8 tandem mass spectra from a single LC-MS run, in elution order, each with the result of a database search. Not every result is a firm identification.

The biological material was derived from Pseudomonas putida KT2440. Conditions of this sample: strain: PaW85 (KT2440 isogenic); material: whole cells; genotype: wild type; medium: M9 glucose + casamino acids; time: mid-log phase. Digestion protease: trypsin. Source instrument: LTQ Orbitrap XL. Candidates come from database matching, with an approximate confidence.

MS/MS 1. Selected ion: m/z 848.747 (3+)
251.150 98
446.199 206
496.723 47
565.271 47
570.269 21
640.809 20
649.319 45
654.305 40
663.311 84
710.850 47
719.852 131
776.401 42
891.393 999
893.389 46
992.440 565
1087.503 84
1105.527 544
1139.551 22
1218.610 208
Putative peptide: IHKNDAATSNSWLLTPNDEFGGR at M+1
Estimated confidence: fairly confident
Residues the ladder does not order: I1-H2, K3-S11, P16-D18, E19-R23
Marked peaks: 251.150 (b2), 446.199 (y8++), 496.723 (y9++), 565.271 (y5), 570.269 (b11++), 654.305 (b12-H2O++), 663.311 (b12++), 710.850 (b13-H2O++), 719.852 (b13++), 776.401 (b14++), 891.393 (y8), 992.440 (y9), 1087.503 (y10-H2O), 1105.527 (y10), 1139.551 (b11), 1218.610 (y11)

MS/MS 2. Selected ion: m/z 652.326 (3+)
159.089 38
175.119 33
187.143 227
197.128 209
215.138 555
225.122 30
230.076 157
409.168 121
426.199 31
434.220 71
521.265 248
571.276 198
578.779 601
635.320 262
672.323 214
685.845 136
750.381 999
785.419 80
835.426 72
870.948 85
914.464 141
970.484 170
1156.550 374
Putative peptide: EIDNLTIN[+0.9840]AGQLTHAMGR
Estimated confidence: fairly confident
Other candidates: EIDNLTLN[+0.9840]AGQLTHAMGR, doubtful
The sequence fits with Ile and with Leu.
Residues the ladder does not order: E1-L5, G10-L12, A15-G17
Marked peaks, assuming the first: 175.119 (y1), 215.138 (a2), 225.122 (b2-H2O), 230.076 (internal DN), 434.220 (y4), 521.265 (y10++), 571.276 (y5), 578.779 (y11++), 635.320 (y12++), 672.323 (y6), 685.845 (y13++), 970.484 (y9), 1156.550 (y11)

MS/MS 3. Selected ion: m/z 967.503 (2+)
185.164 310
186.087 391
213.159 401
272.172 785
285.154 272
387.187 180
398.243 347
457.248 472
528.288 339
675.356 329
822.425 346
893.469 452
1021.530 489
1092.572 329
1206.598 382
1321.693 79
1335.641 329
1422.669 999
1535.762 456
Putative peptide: IVGQLSENAQAFFAGQPR at M+1
Estimated confidence: confident
Residues the ladder does not order: I1-V2, G3-Q4, G15-Q16, P17-R18
Marked peaks: 185.164 (a2), 186.087 (internal GQ), 213.159 (b2), 272.172 (y2), 285.154 (internal VGQ), 398.243 (b4), 457.248 (y4), 528.288 (y5), 675.356 (y6), 822.425 (y7), 893.469 (y8), 1021.530 (y9), 1092.572 (y10), 1206.598 (y11), 1335.641 (y12), 1422.669 (y13), 1535.762 (y14)

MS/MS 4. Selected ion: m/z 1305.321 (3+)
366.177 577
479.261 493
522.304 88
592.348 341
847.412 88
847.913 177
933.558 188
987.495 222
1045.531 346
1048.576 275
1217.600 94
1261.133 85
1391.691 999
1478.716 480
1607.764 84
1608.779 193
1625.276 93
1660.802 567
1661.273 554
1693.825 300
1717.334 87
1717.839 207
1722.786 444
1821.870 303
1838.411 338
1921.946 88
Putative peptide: VHELIANLSADRQDMPSIVVDESPMDDQGIIALYR at M+3
Estimated confidence: leaning
Other candidates: VHELIAN[+0.9840]LSADRQDMPSIVVDESPMDDQGIIALYR at M+2, doubtful
Either deamidation, or the instrument picked a heavier isotope.
Marked peaks, assuming the first: 366.177 (b3), 479.261 (b4), 522.304 (y4), 592.348 (b5), 847.412 (b15++), 847.913 (b15++ iso1), 933.558 (y8), 987.495 (b18-NH3++), 1045.531 (b19++), 1048.576 (b10), 1391.691 (y12), 1478.716 (y13), 1607.764 (y14), 1608.779 (y14 iso1), 1693.825 (b15), 1722.786 (y15), 1821.870 (y16)

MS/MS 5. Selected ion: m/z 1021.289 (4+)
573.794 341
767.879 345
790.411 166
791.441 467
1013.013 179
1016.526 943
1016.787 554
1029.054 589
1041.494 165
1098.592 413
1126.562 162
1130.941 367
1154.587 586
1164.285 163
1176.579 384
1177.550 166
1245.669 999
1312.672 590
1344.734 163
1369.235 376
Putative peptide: YENGKVVGIDAVVLSTQHNPEVSLKDLQEAVM[+15.9949]ELIVK at M+1
Estimated confidence: doubtful
Other candidates: YENGKVVGIDAVVLSTQHNPEVSQ[+0.9840]KDLQEAVMELIVK at M+1, doubtful; YENGKVVGIDAVVLSTQHN[+0.9840]PEVSQKDLQEAVMELIVK at M+1, doubtful; YENGKVVGIDAVVLSTQHNPEVSQKDLQ[+0.9840]EAVMELIVK at M+1, doubtful
Marked peaks, assuming the first: 573.794 (b11++), 790.411 (b7), 1013.013 (b19++), 1016.526 (prec-H2O++++), 1016.787 (prec-NH3++++), 1029.054 (y18++), 1130.941 (y31+++), 1245.669 (b12), 1312.672 (y23++), 1344.734 (b13), 1369.235 (y24++)

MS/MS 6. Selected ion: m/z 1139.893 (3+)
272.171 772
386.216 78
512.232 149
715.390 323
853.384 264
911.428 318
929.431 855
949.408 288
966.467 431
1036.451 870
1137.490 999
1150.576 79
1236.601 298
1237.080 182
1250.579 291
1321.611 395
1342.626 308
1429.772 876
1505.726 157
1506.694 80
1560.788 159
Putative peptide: GIAGSWEEVPGQM[+15.9949]PDGAVIIAAITSC[+57.0215]TNTSNPR at M+2
Estimated confidence: fairly confident
Residues the ladder does not order: G1-V9, P10-I19, I20-A21, C26-S30, P32-R33
Marked peaks: 272.171 (y2), 386.216 (y3), 911.428 (b9-H2O), 929.431 (b9), 949.408 (y8), 1036.451 (y9), 1137.490 (y10), 1250.579 (y11), 1321.611 (y12), 1505.726 (y14), 1506.694 (y28-H2O++)

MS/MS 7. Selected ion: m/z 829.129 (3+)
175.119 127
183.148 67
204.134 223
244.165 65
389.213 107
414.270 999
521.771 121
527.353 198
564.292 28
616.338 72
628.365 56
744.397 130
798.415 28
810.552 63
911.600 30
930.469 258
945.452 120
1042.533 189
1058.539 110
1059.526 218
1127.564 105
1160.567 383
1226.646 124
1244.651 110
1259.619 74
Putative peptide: GMIRPDQFISVAEETGLIIPIGK at M+1
Estimated confidence: fairly confident
Residues the ladder does not order: G1-F8, S10-V11, A12-E14, G16-I18, P20-I21, G22-K23
Marked peaks: 204.134 (y2), 414.270 (y4), 527.353 (y5), 564.292 (b10-H2O++), 810.552 (y8), 911.600 (y9), 945.452 (b8), 1058.539 (b9), 1127.564 (b10-H2O), 1226.646 (b11-H2O), 1244.651 (b11)

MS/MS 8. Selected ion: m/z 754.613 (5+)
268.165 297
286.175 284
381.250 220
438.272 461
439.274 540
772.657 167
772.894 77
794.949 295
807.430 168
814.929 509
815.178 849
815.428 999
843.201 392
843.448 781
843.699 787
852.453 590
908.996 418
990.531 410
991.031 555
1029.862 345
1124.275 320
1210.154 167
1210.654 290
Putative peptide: ALTILGLSGALSHDPSAALYIDGKLIAAAEEERFVR at M+1
Estimated confidence: tentative
Marked peaks: 268.165 (b3-H2O), 286.175 (b3), 381.250 (b4-H2O), 794.949 (y14++), 843.448 (y15-H2O++), 852.453 (y15++), 908.996 (y16++), 990.531 (y17++), 991.031 (y17++ iso1), 1210.154 (y22++), 1210.654 (y22++ iso1)